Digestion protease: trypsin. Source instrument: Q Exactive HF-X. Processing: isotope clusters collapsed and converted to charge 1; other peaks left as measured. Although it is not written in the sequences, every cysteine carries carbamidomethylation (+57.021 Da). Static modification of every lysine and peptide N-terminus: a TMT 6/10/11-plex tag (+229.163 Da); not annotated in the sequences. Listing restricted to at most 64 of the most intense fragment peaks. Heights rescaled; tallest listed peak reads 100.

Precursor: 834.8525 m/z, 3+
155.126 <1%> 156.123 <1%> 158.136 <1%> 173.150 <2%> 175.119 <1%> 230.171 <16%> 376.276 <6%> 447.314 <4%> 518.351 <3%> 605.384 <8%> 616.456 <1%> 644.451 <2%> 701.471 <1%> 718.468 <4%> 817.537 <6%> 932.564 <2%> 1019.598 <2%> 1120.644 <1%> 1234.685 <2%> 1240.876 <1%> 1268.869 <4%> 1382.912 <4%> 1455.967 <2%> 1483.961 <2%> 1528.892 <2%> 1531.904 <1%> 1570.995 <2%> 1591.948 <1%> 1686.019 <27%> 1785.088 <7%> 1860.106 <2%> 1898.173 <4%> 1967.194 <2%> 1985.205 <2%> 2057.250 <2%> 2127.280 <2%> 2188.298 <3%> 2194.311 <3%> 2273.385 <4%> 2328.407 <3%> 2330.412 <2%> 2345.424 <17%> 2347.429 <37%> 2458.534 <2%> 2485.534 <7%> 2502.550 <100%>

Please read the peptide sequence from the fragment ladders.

The precursor is at m/z 834.8525, its charge is 3+, and its neutral mass is 2501.536 Da.

Starting from water plus a proton (19.018), the y series reads from the C-terminus:
y1 376.276: +357.258 = K(+229.16)
y2 447.314: +71.038 = A
y3 518.351: +71.037 = A
y4 605.384: +87.033 = S
y5 718.468: +113.084 = L/I
y6 817.537: +99.069 = V
y7 932.564: +115.027 = D
y8 1019.598: +87.034 = S
y9 1120.644: +101.046 = T
y10 1234.685: +114.041 = N
y11 1591.948: +357.263 = K(+229.16)
Difference between MH+ and the last y ion: 910.59 = a gap that this step does not resolve

b-ion ladder, read starting at the N-terminus, from a single proton (1.007):
b2 644.451: +643.444 = a gap that fits G + K(+229.16), after taking off the terminal +229.16 (order open)
b3 701.471: +57.020 = G
b? 1268.869: +567.398 = a gap that this step does not resolve
b? 1382.912: +114.043 = N
b? 1483.961: +101.049 = T
b? 1570.995: +87.034 = S
b? 1686.019: +115.024 = D
b? 1785.088: +99.069 = V
b? 1898.173: +113.085 = L/I
b? 1985.205: +87.032 = S
b? 2127.280: +142.075 = a gap consistent with A + A
From the final b ion to the whole peptide (MH+ minus water): 357.25 = K(+229.16)

The complement of y 1591.948 lies 210.13 from b 701.471: a gap that fits L/I + P (order open)

Putting the steps together: <643.444>G<210.13>KNTSDVLSAAK. This is not a full sequence. I and L are not distinguished.

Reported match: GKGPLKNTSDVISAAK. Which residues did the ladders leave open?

(+229.16)-GK(+229.16) accounts for the 643.444 gap (calc. 643.442).
PL accounts for the 210.13 gap (calc. 210.137).
Whole peptide: calculated 2501.535 Da, measured 2501.536.

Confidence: 99%
Identified fragments: 376.276 y1; 447.314 y2; 518.351 y3; 605.384 y4; 718.468 y5; 817.537 y6; 932.564 y7; 1019.598 y8; 1120.644 y9; 1234.685 y10; 1591.948 y11; 644.451 b2; 701.471 b3; 1268.869 b6; 1382.912 b7; 1483.961 b8; 1570.995 b9; 1686.019 b10; 1785.088 b11; 1898.173 b12; 1985.205 b13; 2127.280 b15; 1967.194 b13-18; 616.456 a2; 1240.876 a6; 1455.967 a8; 2502.550 precursor; 230.171 cleaved tag